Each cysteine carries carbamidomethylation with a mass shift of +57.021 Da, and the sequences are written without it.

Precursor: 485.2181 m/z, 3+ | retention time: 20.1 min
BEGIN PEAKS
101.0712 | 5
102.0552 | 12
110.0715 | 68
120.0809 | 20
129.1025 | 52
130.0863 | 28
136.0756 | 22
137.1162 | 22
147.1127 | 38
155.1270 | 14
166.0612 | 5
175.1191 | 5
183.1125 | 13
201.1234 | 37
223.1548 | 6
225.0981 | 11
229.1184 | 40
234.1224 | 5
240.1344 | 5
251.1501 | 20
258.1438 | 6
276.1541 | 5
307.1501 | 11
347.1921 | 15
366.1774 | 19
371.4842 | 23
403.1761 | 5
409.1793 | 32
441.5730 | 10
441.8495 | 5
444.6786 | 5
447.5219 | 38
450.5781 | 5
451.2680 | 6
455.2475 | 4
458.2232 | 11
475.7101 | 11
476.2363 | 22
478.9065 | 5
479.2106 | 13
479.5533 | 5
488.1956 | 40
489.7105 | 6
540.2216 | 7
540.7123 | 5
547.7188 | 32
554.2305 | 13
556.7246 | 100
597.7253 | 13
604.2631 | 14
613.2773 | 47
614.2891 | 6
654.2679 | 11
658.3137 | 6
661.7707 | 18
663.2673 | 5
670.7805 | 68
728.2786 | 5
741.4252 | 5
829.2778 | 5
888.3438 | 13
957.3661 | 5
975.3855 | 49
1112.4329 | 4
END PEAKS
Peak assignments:
imm. E: 102.0552
imm. H: 110.0715
y1-H2O: 129.1025
y1-NH3: 130.0863
y1: 147.1127
a2: 201.1234
internal-IH-CO: 223.1548
internal-HS: 225.0981
b2: 229.1184
b4^2+: 240.1344
internal-IH: 251.1501
y2-H2O: 258.1438
y2: 276.1541
y5^2+: 307.1501
y3: 347.1921
internal-DIH: 366.1774
y9^3+: 371.4842
y10^3+: 409.1793
y7^2+: 444.6786
y11^3+: 447.5219
y4-H2O: 458.2232
y4: 476.2363
precursor-H2O^3+: 479.2106
y8^2+: 488.1956
b8^2+: 489.7105
y9-H2O^2+: 547.7188
b9^2+: 554.2305
y9^2+: 556.7246
y10-H2O^2+: 604.2631
b11^2+: 654.2679
y11-H2O^2+: 661.7707
y11^2+: 670.7805
y7: 888.3438
y8-H2O: 957.3661
y8: 975.3855
y9: 1112.4329
Candidate peptides:
1) IDIHSCN(+0.98)HEAEK (99%)
Formula: C59H92N18O23S | Theoretical neutral mass: 1452.6303 Da | Precursor neutral mass: 1452.632 Da | Stretches of unproven order: C6-N7

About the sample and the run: The sample originates from Homo sapiens. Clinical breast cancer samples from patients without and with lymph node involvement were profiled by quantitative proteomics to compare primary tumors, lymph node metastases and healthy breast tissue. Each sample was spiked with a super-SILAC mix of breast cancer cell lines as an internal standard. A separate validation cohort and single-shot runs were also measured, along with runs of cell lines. Digest: trypsin. How were the ions fragmented? By HCD.